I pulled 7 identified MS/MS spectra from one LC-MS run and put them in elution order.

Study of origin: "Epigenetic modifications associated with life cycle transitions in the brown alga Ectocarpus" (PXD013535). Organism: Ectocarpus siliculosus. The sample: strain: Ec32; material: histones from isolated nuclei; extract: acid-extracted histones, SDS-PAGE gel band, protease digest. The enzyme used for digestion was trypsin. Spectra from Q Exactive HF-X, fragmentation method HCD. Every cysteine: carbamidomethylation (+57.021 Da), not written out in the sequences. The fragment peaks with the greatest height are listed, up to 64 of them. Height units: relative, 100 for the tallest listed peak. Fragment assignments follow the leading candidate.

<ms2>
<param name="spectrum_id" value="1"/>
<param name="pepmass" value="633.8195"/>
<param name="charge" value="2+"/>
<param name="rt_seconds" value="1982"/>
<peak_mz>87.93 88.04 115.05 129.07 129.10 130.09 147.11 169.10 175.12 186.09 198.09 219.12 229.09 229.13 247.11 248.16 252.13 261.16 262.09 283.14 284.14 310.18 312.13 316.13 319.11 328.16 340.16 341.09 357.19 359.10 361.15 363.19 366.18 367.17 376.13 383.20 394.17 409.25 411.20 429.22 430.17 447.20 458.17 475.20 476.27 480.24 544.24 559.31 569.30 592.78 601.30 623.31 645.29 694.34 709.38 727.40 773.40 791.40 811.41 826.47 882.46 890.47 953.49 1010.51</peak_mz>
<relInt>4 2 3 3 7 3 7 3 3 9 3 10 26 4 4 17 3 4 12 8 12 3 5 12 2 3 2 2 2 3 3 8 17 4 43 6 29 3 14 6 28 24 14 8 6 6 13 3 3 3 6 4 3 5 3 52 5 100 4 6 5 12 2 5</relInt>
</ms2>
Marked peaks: y_1 +K = 147.11 | y_2 +Y = 310.18 | y_3 +V = 409.25 | y_7 = 811.41 | y_8 +A = 882.46 | y_9 +A = 953.49 | y_10 +G = 1010.51 | b_2 +AG = 129.07 | b_3 +G = 186.09 | y_1-H2O = 129.10 | y_1-NH3 = 130.09 | b_6-H2O = 367.17 | immonium D = 88.04
Match: AGGAGAASTDVVYK (probable, 90%)
Precursor error: -0.6 ppm
Explained intensity: 9%
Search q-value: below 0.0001
Source protein: phenylalanine--tRNA ligase (Esi_0024_0158, D8LJA1)
Protein's organism: Ectocarpus siliculosus
Further peaks fit a co-eluting peptide: GGNM(+15.99)VPAM(+15.99)IDTK, 2+, precursor 633.30. Ions: b_2 = 115.05 | b_3 = 229.09 | y_2 = 248.16 | y_3 = 363.19 | b_4 = 376.13 | b_5 = 475.20 | y_4 = 476.27 | y_5 = 623.31 | y_6 = 694.34 | y_7 = 791.40 | y_8 = 890.47

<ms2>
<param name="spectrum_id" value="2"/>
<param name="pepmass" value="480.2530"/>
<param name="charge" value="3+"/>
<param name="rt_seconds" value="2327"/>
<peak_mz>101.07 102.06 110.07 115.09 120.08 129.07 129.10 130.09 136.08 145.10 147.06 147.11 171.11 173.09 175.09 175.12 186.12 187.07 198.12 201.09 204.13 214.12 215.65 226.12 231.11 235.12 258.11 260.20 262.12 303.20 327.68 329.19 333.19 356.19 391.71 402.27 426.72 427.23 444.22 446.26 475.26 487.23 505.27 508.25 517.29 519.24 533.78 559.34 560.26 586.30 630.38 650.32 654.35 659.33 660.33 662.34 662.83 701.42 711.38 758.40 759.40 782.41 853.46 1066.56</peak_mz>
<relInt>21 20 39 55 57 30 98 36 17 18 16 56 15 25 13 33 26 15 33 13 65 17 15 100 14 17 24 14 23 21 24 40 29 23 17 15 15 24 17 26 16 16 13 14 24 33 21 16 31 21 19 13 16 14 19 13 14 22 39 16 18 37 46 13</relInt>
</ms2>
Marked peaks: y_1 +K = 147.11 | y_2 +G = 204.13 | y_3 +V = 303.20 | y_4 +V = 402.27 | y_5 +D = 517.29 | y_6 +H = 654.35 | y_6 2+ = 327.68 | y_7 +G = 711.38 | y_7 2+ = 356.19 | y_8 +A = 782.41 | y_8 2+ = 391.71 | y_9 +A = 853.46 | y_9 2+ = 427.23 | y_11 2+ +GV = 505.27 | y_12 +G = 1066.56 | y_12 2+ = 533.78 | b_2 +PQ = 226.12 | b_5 +FGG = 487.23 | b_6 +V = 586.30 | b_11 2+ = 519.24 | y_1-H2O = 129.10 | y_1-NH3 = 130.09 | y_2-H2O = 186.12 | y_14-H2O 2+ = 662.34 | y_14-NH3 2+ = 662.83 | b_12-NH3 2+ = 560.26 | a_2 = 198.12 | int(AG) = 129.07 | int(VA) = 171.11 | int(GGV) = 214.12 | int(FGG) = 262.12 | immonium Q = 101.07 | immonium H = 110.07 | immonium F = 120.08
Match: PQFGGVAAGHDVVGK (confident, 99%)
Precursor error: +0.5 ppm
Explained intensity: 64%
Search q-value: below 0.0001
Source protein: Cellulose synthase (UDP-forming), family GT2 (Esi_0004_0105, D8LMC3)
Protein's organism: Ectocarpus siliculosus

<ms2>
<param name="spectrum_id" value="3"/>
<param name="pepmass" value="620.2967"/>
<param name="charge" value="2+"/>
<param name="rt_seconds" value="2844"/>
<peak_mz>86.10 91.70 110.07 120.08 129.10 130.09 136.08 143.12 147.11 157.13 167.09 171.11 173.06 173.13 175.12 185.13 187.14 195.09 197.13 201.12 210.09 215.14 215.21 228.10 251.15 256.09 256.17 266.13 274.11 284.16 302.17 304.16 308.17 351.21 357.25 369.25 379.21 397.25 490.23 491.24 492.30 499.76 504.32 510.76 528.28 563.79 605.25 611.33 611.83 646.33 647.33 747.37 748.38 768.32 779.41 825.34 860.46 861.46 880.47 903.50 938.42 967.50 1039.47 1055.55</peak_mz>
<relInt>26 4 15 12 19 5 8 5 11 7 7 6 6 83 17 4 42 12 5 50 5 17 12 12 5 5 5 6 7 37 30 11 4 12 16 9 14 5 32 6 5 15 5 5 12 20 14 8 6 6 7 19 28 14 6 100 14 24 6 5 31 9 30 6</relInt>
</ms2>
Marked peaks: y_1 +R = 175.12 | y_2 +E = 304.16 | y_4 +GE = 490.23 | y_5 +D = 605.25 | y_6 +Y = 768.32 | y_7 +G = 825.34 | y_8 +L = 938.42 | y_9 +T = 1039.47 | b_2 +SL = 201.12 | b_3 +T = 302.17 | b_3-H2O = 284.16 | b_4-H2O = 397.25 | a_2 = 173.13 | int(LG-CO) = 143.12 | int(LG) = 171.11 | int(LT-CO) = 187.14 | int(LT-H2O) = 197.13 | int(LT) = 215.14 | immonium L/I = 86.10 | immonium Y = 136.08
Match: SLTLGYDGEER (confident, 99%)
Precursor error: +0.8 ppm
Explained intensity: 57%
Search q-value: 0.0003
Source protein: beta-ketoacyl-[acyl-carrier-protein] synthase III (KAS, D8LRQ3)
Protein's organism: Ectocarpus siliculosus
Further peaks fit a co-eluting peptide: DGTSTQM(+15.99)FPLK, 2+, precursor 620.80. Ions: y_1 = 147.11 | b_2 = 173.06 | b_3 = 274.11 | y_3 = 357.25 | y_4 = 504.32 | y_6 = 779.41 | y_7 = 880.47 | y_8 = 967.50

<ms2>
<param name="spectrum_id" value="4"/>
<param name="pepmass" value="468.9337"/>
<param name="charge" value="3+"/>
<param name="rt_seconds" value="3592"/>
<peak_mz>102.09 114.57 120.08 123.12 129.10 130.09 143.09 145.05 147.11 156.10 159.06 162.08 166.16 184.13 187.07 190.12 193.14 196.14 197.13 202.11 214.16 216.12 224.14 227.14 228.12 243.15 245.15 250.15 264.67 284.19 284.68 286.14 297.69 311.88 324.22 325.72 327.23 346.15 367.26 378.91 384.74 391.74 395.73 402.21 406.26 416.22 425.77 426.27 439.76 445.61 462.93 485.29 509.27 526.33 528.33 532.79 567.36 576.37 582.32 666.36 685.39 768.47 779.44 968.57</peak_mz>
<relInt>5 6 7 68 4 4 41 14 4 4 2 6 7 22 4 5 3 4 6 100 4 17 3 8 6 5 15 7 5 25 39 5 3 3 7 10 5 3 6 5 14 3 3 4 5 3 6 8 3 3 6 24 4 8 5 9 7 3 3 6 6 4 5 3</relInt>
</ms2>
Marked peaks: y_1 +K = 147.11 | y_5 = 666.36 | y_6 +I = 779.44 | y_7 2+ +V = 439.76 | y_9 2+ +GE = 532.79 | y_10 2+ +V = 582.32 | y_1-H2O = 129.10 | y_1-NH3 = 130.09 | b_2-H2O = 224.14 | b_5-H2O = 509.27 | a_2 = 214.16 | precursor-H2O 3+ = 462.93 | immonium F = 120.08
Match: QLVGEVISRFEK (probable, 90%)
Precursor error: +1.4 ppm
Explained intensity: 10%
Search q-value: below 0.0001
Source protein: nucleoside-diphosphate kinase (Esi_0101_0041, D7FGR6)
Protein's organism: Ectocarpus siliculosus

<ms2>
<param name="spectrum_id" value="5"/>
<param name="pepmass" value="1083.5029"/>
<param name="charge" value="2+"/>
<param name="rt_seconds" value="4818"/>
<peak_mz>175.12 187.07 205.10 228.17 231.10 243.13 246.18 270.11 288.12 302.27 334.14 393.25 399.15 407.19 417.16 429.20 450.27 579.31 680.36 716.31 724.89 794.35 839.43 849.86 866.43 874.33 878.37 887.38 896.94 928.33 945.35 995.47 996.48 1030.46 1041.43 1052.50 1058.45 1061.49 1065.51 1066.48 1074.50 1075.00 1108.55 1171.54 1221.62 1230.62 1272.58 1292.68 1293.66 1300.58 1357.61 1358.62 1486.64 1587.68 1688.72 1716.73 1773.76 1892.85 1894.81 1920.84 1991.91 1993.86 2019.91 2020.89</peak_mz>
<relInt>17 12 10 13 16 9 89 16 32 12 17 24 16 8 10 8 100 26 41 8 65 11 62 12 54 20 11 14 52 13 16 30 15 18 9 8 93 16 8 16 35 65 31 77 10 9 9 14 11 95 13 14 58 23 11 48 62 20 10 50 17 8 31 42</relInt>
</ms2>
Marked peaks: y_2 +VK = 246.18 | y_3 +F = 393.25 | y_4 +G = 450.27 | y_5 +E = 579.31 | y_6 +T = 680.36 | y_8 +GE = 866.43 | y_9 +E = 995.47 | y_10 +L = 1108.55 | y_12 +AI = 1292.68 | y_13 2+ +R = 724.89 | y_15 2+ +ND = 839.43 | y_16 2+ +D = 896.94 | b_7 = 874.33 | b_9 +AI = 1058.45 | b_10 +L = 1171.54 | b_11 +E = 1300.58 | b_12 +G = 1357.61 | b_13 +E = 1486.64 | b_14 +T = 1587.68 | b_14 2+ = 794.35 | b_15 +E = 1716.73 | b_16 +G = 1773.76 | b_16 2+ = 887.38 | b_17 +F = 1920.84 | b_18 +V = 2019.91 | y_2-H2O = 228.17 | b_8-NH3 = 928.33 | b_9-NH3 = 1041.43 | b_15-H2O 2+ = 849.86 | b_16-H2O 2+ = 878.37 | a_9 = 1030.46 | a_11 = 1272.58 | a_18 = 1991.91 | precursor-H2O 2+ = 1074.50 | precursor-NH3 2+ = 1075.00 | int(EG) = 187.07 | int(GF) = 205.10 | int(ET) = 231.10 | int(LE) = 243.13 | int(GET-H2O) = 270.11 | int(GET) = 288.12 | int(EGF) = 334.14 | int(EGET) = 417.16 | int(LEGE) = 429.20 | b_12 isotope = 1358.62 | b_18 isotope = 2020.89
Match: (-17.03)-QFDDNDRAILEGETEGFVK (confident, 99%)
Precursor error: -0.0 ppm
Explained intensity: 88%
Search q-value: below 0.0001
Source protein: Mercuric reductase A (Esi_0098_0083, D7G9I3)
Protein's organism: Ectocarpus siliculosus

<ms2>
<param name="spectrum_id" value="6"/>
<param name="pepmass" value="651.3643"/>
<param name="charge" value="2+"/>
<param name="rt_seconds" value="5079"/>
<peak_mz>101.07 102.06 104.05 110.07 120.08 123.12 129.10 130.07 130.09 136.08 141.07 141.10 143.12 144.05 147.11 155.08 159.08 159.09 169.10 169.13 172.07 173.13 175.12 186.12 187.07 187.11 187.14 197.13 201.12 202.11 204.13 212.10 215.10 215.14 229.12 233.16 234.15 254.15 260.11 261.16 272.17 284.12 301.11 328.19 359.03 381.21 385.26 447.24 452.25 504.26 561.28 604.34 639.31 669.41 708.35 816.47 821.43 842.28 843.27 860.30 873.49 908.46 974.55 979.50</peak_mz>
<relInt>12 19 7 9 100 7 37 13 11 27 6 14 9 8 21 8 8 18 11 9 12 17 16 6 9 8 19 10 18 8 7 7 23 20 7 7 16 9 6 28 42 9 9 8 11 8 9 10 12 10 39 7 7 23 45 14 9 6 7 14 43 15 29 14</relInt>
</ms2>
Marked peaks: y_1 +R = 175.12 | y_2 +P = 272.17 | y_3 +I = 385.26 | y_6 +GNL = 669.41 | y_7 +F = 816.47 | y_8 +G = 873.49 | y_9 +T = 974.55 | b_2 +VD = 215.10 | b_3 +L = 328.19 | a_2 = 187.11 | immonium F = 120.08
Match: VDLTGFGNLIPR (confident, 99%)
Precursor error: +0.1 ppm
Explained intensity: 31%
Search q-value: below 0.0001
Source protein: Protoporphyrinogen oxidase (PPX, D7FU83)
Protein's organism: Ectocarpus siliculosus
Further peaks fit a co-eluting peptide: NGEGESDGGGIASLFGGWGGK, 3+, precursor 651.30. Ions: y_1 = 147.11 | b_2 = 172.07 | y_2 = 204.13 | y_3 = 261.16 | b_3 = 301.11 | y_4 = 447.24 | y_5 = 504.26 | y_6 = 561.28 | y_7 = 708.35 | y_8 = 821.43 | b_10 = 860.30 | y_9 = 908.46 | y_10 = 979.50

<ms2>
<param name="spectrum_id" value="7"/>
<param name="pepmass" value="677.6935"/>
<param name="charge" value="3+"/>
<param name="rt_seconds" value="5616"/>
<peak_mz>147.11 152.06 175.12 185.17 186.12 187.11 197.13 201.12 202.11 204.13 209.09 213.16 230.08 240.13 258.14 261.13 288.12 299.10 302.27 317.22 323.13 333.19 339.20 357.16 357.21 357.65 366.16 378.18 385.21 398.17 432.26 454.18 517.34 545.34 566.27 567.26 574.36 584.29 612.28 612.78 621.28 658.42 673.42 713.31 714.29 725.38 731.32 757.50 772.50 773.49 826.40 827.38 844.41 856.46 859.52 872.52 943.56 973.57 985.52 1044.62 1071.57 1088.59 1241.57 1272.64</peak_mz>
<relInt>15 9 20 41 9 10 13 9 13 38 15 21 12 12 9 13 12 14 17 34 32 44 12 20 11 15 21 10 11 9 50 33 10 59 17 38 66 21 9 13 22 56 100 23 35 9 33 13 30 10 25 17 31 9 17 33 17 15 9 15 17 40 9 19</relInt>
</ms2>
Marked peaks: y_1 +K = 147.11 | y_2 +G = 204.13 | y_3 +I = 317.22 | y_5 +SI = 517.34 | y_6 +G = 574.36 | y_7 +V = 673.42 | y_8 +V = 772.50 | y_9 +S = 859.52 | y_10 +N = 973.57 | y_11 +D = 1088.59 | b_6 = 584.29 | b_7 +M(+15.99) = 731.32 | b_8 +L = 844.41 | y_2-H2O = 186.12 | y_2-NH3 = 187.11 | y_11-NH3 = 1071.57 | b_2-NH3 = 209.09 | b_4-NH3 = 323.13 | b_5-NH3 = 454.18 | b_6-H2O = 566.27 | b_6-NH3 = 567.26 | b_7-H2O = 713.31 | b_7-NH3 = 714.29 | b_8-H2O = 826.40 | b_8-NH3 = 827.38 | b_12-H2O = 1241.57 | int(SI) = 201.12 | int(DN) = 230.08 | int(GSI-H2O) = 240.13 | int(GSI) = 258.14 | int(LM(+15.99)) = 261.13 | int(VGSI) = 357.21
Match: QPGGMLM(+15.99)LVDNSVVGSIIGK (confident, 99%)
Precursor error: +2.3 ppm
Explained intensity: 55%
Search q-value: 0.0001
Source protein: K Homology domain-containing protein (Esi_0037_0044, D8LLL1)
Protein's organism: Ectocarpus siliculosus
Further peaks fit a co-eluting peptide: LVGDVGTTLETADVLLVGTR, 3+, precursor 677.04. Ions: y_1 = 175.12 | b_2 = 213.16 | y_3 = 333.19 | b_4 = 385.21 | y_4 = 432.26 | y_5 = 545.34 | y_6 = 658.42 | y_8 = 872.52 | y_9 = 943.56 | b_10 = 985.52 | b_13 = 1272.64